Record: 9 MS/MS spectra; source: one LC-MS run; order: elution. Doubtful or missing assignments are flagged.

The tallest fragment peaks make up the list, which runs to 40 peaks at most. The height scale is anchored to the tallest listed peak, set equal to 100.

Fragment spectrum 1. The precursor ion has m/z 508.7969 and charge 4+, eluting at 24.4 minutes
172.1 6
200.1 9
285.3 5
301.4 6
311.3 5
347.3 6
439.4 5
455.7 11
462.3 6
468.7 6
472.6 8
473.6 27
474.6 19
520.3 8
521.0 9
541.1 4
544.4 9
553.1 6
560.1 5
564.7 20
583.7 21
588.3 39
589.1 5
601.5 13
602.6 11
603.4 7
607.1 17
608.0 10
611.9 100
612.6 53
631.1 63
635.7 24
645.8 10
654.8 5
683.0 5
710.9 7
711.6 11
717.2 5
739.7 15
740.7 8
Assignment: [Carbamidomethyl]-AAAAAAKPAAAKPAAAKPAAASK
Match confidence: outside chance, 10%
Competing matches: AAAAAAKPAAAKPAAAK[Carbamidomethyl]PAAASK (outside chance, 10%); AAAAAAK[Carbamidomethyl]PAAAKPAAAKPAAASK (outside chance, 5%)
The site of the modification is ambiguous.
Marked peaks for the first candidate:
172.1 6 a2
200.1 9 b2
285.3 5 ?
301.4 6 ?
311.3 5 ?
347.3 6 ?
439.4 5 ?
455.7 11 ?
462.3 6 ?
468.7 6 ?
472.6 8 ?
473.6 27 ?
474.6 19 ?
520.3 8 ?
521.0 9 ?
541.1 4 ?
544.4 9 y6
553.1 6 ?
560.1 5 ?
564.7 20 y19+++
583.7 21 ?
588.3 39 y20+++
589.1 5 ?
601.5 13 ?
602.6 11 ?
603.4 7 ?
607.1 17 ?
608.0 10 ?
611.9 100 y21+++
612.6 53 b7
631.1 63 ?
635.7 24 y22+++
645.8 10 b15++
654.8 5 ?
683.0 5 ?
710.9 7 y16++
711.6 11 ?
717.2 5 ?
739.7 15 ?
740.7 8 ?

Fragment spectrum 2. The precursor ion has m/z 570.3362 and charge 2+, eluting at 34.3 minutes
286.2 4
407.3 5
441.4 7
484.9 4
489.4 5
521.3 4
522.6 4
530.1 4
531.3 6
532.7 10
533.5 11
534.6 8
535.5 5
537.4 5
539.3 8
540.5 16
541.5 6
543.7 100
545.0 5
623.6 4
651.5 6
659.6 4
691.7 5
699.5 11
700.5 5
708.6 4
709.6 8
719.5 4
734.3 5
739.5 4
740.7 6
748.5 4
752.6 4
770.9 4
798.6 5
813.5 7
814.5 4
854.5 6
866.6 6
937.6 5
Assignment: [Carbamidomethyl]-RLNPLTNVR
Match confidence: outside chance, 30%
Competing matches: none in contention
Marked peaks:
286.2 4 ?
407.3 5 ?
441.4 7 b3
484.9 4 ?
489.4 5 y4
521.3 4 b4-NH3
522.6 4 ?
530.1 4 ?
531.3 6 ?
532.7 10 ?
533.5 11 ?
534.6 8 ?
535.5 5 ?
537.4 5 ?
539.3 8 ?
540.5 16 ?
541.5 6 ?
543.7 100 ?
545.0 5 ?
623.6 4 ?
651.5 6 b5
659.6 4 ?
691.7 5 ?
699.5 11 y6
700.5 5 y6 iso1
708.6 4 ?
709.6 8 ?
719.5 4 ?
734.3 5 ?
739.5 4 ?
740.7 6 ?
748.5 4 ?
752.6 4 b6
770.9 4 ?
798.6 5 ?
813.5 7 y7
814.5 4 y7 iso1
854.5 6 ?
866.6 6 b7
937.6 5 a8

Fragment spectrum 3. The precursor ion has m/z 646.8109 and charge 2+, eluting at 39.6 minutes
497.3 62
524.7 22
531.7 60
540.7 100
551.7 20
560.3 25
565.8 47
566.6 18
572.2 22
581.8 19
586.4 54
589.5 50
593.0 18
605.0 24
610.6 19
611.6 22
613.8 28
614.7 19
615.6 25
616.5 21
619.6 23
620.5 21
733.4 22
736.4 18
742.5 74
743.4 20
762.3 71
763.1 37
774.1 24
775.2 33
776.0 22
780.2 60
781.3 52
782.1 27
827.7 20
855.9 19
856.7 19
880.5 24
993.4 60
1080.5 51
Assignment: VLSPYD[Carbamidomethyl]AEDAR
Match confidence: outside chance, 10%
Competing matches: VLSPYDAE[Carbamidomethyl]DAR (outside chance, 10%); VLSPYDAED[Carbamidomethyl]AR (outside chance, 10%)
The site of the modification is ambiguous.
Marked peaks for the first candidate:
497.3 62 y8++
524.7 22 ?
531.7 60 ?
540.7 100 y9++
551.7 20 ?
560.3 25 b5
565.8 47 ?
566.6 18 ?
572.2 22 ?
581.8 19 ?
586.4 54 ?
589.5 50 ?
593.0 18 ?
605.0 24 ?
610.6 19 ?
611.6 22 ?
613.8 28 ?
614.7 19 ?
615.6 25 ?
616.5 21 ?
619.6 23 ?
620.5 21 ?
733.4 22 y6
736.4 18 ?
742.5 74 ?
743.4 20 ?
762.3 71 ?
763.1 37 ?
774.1 24 ?
775.2 33 ?
776.0 22 ?
780.2 60 ?
781.3 52 ?
782.1 27 ?
827.7 20 ?
855.9 19 ?
856.7 19 ?
880.5 24 ?
993.4 60 y8
1080.5 51 y9

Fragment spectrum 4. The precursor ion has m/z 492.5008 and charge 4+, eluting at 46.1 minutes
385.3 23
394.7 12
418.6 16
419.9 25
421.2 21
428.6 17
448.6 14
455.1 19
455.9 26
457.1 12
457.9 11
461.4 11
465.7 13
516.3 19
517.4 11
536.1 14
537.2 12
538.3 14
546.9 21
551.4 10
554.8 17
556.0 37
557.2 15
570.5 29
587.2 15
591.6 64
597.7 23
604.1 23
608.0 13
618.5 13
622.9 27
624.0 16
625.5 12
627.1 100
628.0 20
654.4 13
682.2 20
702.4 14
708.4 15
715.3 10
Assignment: [Carbamidomethyl]-TGEELQAAEDKINHLNK
Match confidence: outside chance, 35%
Competing matches: TGE[Carbamidomethyl]ELQAAEDKINHLNK (outside chance, 20%); TGEE[Carbamidomethyl]LQAAEDKINHLNK (outside chance, 20%)
The site of the modification is ambiguous.
Marked peaks for the first candidate:
385.3 23 ?
394.7 12 ?
418.6 16 ?
419.9 25 ?
421.2 21 ?
428.6 17 ?
448.6 14 ?
455.1 19 ?
455.9 26 ?
457.1 12 ?
457.9 11 ?
461.4 11 ?
465.7 13 ?
516.3 19 ?
517.4 11 ?
536.1 14 ?
537.2 12 ?
538.3 14 ?
546.9 21 ?
551.4 10 b10++
554.8 17 ?
556.0 37 y9++
557.2 15 ?
570.5 29 ?
587.2 15 b5
591.6 64 y10++
597.7 23 ?
604.1 23 ?
608.0 13 ?
618.5 13 ?
622.9 27 ?
624.0 16 ?
625.5 12 y5
627.1 100 y11++
628.0 20 ?
654.4 13 ?
682.2 20 ?
702.4 14 ?
708.4 15 ?
715.3 10 b6

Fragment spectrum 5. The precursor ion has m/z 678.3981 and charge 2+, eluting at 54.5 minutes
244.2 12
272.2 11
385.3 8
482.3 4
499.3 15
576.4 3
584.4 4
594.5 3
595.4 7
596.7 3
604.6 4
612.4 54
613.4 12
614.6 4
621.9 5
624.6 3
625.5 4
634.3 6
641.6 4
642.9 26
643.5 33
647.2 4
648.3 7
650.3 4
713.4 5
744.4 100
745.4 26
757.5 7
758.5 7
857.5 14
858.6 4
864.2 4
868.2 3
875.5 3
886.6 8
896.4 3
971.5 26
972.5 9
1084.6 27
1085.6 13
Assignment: [Carbamidomethyl]-TLLNIPATQVTK
Match confidence: favoured, 65%
Competing matches: none in contention
Marked peaks:
244.2 12 a2
272.2 11 b2
385.3 8 b3
482.3 4 b4-NH3
499.3 15 b4
576.4 3 y5
584.4 4 a5
594.5 3 b5-H2O
595.4 7 b5-NH3
596.7 3 ?
604.6 4 ?
612.4 54 b5
613.4 12 b5 iso1
614.6 4 ?
621.9 5 ?
624.6 3 ?
625.5 4 ?
634.3 6 ?
641.6 4 ?
642.9 26 ?
643.5 33 ?
647.2 4 ?
648.3 7 ?
650.3 4 ?
713.4 5 ?
744.4 100 y7
745.4 26 y7 iso1
757.5 7 ?
758.5 7 ?
857.5 14 y8
858.6 4 y8 iso1
864.2 4 ?
868.2 3 ?
875.5 3 ?
886.6 8 ?
896.4 3 ?
971.5 26 y9
972.5 9 y9 iso1
1084.6 27 y10
1085.6 13 y10 iso1

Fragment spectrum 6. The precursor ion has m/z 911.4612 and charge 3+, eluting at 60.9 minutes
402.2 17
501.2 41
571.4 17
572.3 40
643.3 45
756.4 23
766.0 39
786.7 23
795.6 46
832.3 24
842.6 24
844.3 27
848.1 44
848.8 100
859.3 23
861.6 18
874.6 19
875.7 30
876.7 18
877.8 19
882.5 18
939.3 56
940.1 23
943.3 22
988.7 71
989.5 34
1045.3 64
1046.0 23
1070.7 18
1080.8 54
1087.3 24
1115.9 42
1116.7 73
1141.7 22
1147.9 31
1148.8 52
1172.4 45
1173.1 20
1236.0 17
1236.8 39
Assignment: FASEPKGEPTSLSEEPKGPGFGLQAGL picked at isotope +2
Match confidence: probable, 90%
Competing matches: none in contention
Mods: none; Bond coverage: 7 of 26; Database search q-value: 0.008
Marked peaks:
402.2 17 ?
501.2 41 y5
571.4 17 y12++
572.3 40 ?
643.3 45 b6-NH3
756.4 23 ?
766.0 39 ?
786.7 23 ?
795.6 46 b15++
832.3 24 ?
842.6 24 ?
844.3 27 y17++ or b16++
848.1 44 ?
848.8 100 ?
859.3 23 y9
861.6 18 ?
874.6 19 ?
875.7 30 ?
876.7 18 ?
877.8 19 ?
882.5 18 ?
939.3 56 ?
940.1 23 ?
943.3 22 b9 or y19++
988.7 71 ?
989.5 34 ?
1045.3 64 ?
1046.0 23 ?
1070.7 18 ?
1080.8 54 ?
1087.3 24 b21++
1115.9 42 b22++
1116.7 73 ?
1141.7 22 y12
1147.9 31 ?
1148.8 52 y23++
1172.4 45 b23++
1173.1 20 ?
1236.0 17 b24++
1236.8 39 ?

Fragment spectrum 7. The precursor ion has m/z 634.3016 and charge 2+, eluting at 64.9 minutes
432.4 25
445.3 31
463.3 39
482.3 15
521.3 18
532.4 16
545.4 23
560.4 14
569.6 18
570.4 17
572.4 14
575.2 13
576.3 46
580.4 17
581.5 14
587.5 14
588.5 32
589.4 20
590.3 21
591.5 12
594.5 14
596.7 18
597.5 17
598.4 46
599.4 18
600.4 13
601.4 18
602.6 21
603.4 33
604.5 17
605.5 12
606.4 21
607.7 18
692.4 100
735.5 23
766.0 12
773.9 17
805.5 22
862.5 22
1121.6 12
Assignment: [Formyl]-EFTGLGNC[Carbamidomethyl]LTK
Match confidence: probable, 90%
Competing matches: none in contention
Mods: formylation on the N-terminus and carbamidomethylation on C8; Bond coverage: 6 of 10; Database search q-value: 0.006
Marked peaks:
432.4 25 ?
445.3 31 b4-H2O
463.3 39 b4
482.3 15 y9++
521.3 18 y4
532.4 16 ?
545.4 23 ?
560.4 14 ?
569.6 18 ?
570.4 17 ?
572.4 14 ?
575.2 13 ?
576.3 46 b5
580.4 17 ?
581.5 14 ?
587.5 14 ?
588.5 32 ?
589.4 20 ?
590.3 21 ?
591.5 12 ?
594.5 14 ?
596.7 18 ?
597.5 17 ?
598.4 46 ?
599.4 18 ?
600.4 13 ?
601.4 18 ?
602.6 21 ?
603.4 33 ?
604.5 17 ?
605.5 12 ?
606.4 21 ?
607.7 18 ?
692.4 100 y6
735.5 23 ?
766.0 12 ?
773.9 17 ?
805.5 22 y7
862.5 22 y8
1121.6 12 b10

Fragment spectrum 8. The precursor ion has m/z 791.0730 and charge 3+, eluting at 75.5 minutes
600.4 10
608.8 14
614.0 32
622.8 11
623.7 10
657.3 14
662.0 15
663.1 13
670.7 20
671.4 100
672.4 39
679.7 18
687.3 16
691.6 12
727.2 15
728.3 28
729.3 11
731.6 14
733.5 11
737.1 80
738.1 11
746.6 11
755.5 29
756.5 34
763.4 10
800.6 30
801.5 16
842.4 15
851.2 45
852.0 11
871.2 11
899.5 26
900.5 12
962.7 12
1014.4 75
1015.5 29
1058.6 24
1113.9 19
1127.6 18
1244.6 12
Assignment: TTLVH[Carbamidomethyl]TFNSWLDVEPQVAEK
Match confidence: outside chance, 25%
Competing matches: [Carbamidomethyl]-TTLVHTFNSWLDVEPQVAEK (outside chance, 5%)
The site of the modification is ambiguous.
Marked peaks for the first candidate:
600.4 10 ?
608.8 14 ?
614.0 32 b10-H2O++
622.8 11 b10++
623.7 10 ?
657.3 14 y11++
662.0 15 ?
663.1 13 ?
670.7 20 ?
671.4 100 y6
672.4 39 y6 iso1
679.7 18 b11++
687.3 16 ?
691.6 12 ?
727.2 15 ?
728.3 28 ?
729.3 11 ?
731.6 14 ?
733.5 11 ?
737.1 80 b12++
738.1 11 ?
746.6 11 ?
755.5 29 ?
756.5 34 ?
763.4 10 ?
800.6 30 y7
801.5 16 y7 iso1
842.4 15 ?
851.2 45 b14++
852.0 11 ?
871.2 11 ?
899.5 26 y8
900.5 12 y8 iso1
962.7 12 ?
1014.4 75 y9
1015.5 29 y9 iso1
1058.6 24 b9
1113.9 19 ?
1127.6 18 y10
1244.6 12 b10

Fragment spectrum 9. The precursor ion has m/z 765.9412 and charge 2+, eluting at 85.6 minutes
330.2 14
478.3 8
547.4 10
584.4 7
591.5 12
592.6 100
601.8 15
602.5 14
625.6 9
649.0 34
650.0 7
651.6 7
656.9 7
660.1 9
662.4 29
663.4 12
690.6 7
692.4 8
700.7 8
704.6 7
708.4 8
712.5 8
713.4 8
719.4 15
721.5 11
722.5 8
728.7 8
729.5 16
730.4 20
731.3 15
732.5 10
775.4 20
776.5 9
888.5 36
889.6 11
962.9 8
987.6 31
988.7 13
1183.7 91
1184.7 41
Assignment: FSIPVVLLDE[Carbamidomethyl]TLK
Match confidence: uncertain, 60%
Competing matches: FSIPVVLLD[Carbamidomethyl]ETLK (outside chance, 10%)
The site of the modification is ambiguous.
Marked peaks for the first candidate:
330.2 14 b3-H2O
478.3 8 ?
547.4 10 y4
584.4 7 ?
591.5 12 ?
592.6 100 y10++
601.8 15 ?
602.5 14 ?
625.6 9 ?
649.0 34 y11++
650.0 7 ?
651.6 7 ?
656.9 7 ?
660.1 9 ?
662.4 29 y5
663.4 12 y5 iso1
690.6 7 ?
692.4 8 y12++
700.7 8 ?
704.6 7 ?
708.4 8 ?
712.5 8 ?
713.4 8 ?
719.4 15 ?
721.5 11 ?
722.5 8 ?
728.7 8 ?
729.5 16 ?
730.4 20 ?
731.3 15 ?
732.5 10 ?
775.4 20 y6
776.5 9 y6 iso1
888.5 36 y7
889.6 11 y7 iso1
962.9 8 ?
987.6 31 y8
988.7 13 y8 iso1
1183.7 91 y10
1184.7 41 y10 iso1

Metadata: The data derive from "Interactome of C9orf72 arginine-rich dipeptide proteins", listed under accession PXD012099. Source organism: Drosophila melanogaster. The study identifies in vivo interaction partners of the toxic C9orf72 arginine-rich dipeptide repeat proteins (polyGR, polyPR) in adult Drosophila neurons. Tagged dipeptide proteins were expressed in adult neurons and purified by tandem affinity purification for LC-MS/MS, with polyGA as negative control and three independent replicates. The peptides come from proteins digested with trypsin. The peptide ions were fragmented by CID; the mass spectrometer was LTQ Orbitrap Velos. Fragment m/z values are accurate only to about 0.5.